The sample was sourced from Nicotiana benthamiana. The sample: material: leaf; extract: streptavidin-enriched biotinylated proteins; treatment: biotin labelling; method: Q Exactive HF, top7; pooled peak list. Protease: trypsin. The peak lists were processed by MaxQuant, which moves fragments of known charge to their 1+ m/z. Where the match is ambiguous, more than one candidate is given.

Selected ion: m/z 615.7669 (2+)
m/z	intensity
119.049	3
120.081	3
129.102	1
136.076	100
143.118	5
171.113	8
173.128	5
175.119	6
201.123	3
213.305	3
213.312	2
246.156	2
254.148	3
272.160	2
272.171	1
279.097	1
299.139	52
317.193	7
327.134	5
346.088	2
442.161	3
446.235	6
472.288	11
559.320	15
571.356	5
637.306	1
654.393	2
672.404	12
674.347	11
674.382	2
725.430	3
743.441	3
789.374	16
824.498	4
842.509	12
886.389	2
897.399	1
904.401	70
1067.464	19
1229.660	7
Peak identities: 175.119 [y1+ +R], 246.156 [y2+ +A], 317.193 [y3+ +A], 446.235 [y4+ +E], 559.320 [y5+ +L], 674.347 [y6+ +D], 789.374 [y7+ +D], 904.401 [y8+ +D], 1067.464 [y9+ +Y], 327.134 [b2+ +YY], 442.161 [b3+ +D], 886.389 [y8-H2O+], 299.139 [a2+], 279.097 [internal-YD], 346.088 [internal-DDD], 136.076 [immonium Y]
Best hit: YYDDDLEAAR, probability 0.99
Monoisotopic mass: 1229.5200 Da | Error: -0.6 ppm | Backbone bonds with an ion: 9 of 9 | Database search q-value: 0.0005 | Neutral mass: 1229.519 Da | Order not shown by the fragments: none